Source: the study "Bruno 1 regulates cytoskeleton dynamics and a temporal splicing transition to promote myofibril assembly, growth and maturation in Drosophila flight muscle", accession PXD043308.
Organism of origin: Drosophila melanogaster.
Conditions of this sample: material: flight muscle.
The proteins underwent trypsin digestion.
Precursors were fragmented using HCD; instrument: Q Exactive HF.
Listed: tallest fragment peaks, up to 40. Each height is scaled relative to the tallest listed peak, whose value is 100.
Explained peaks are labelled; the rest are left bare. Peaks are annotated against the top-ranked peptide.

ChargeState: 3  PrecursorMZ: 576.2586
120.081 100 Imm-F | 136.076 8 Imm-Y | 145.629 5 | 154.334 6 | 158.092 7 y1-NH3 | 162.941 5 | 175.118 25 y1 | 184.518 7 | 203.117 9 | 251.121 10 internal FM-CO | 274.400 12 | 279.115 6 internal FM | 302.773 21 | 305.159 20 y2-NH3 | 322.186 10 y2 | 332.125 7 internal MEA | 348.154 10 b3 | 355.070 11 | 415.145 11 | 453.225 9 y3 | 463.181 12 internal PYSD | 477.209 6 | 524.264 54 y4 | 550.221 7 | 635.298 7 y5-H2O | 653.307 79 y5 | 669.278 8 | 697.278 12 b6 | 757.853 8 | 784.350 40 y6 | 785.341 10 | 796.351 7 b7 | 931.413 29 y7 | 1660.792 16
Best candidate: SPYSDFVFMEAMFR (confidence 99%)
Modified residues: none
Error: +0.5 ppm
Intensity explained: 76%
Cleavages seen: 9 of 13
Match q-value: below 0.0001
Taxon: Drosophila melanogaster
Precursor neutral mass: 1725.754 Da
Residues the ladder does not order: S1-Y3, S4-F6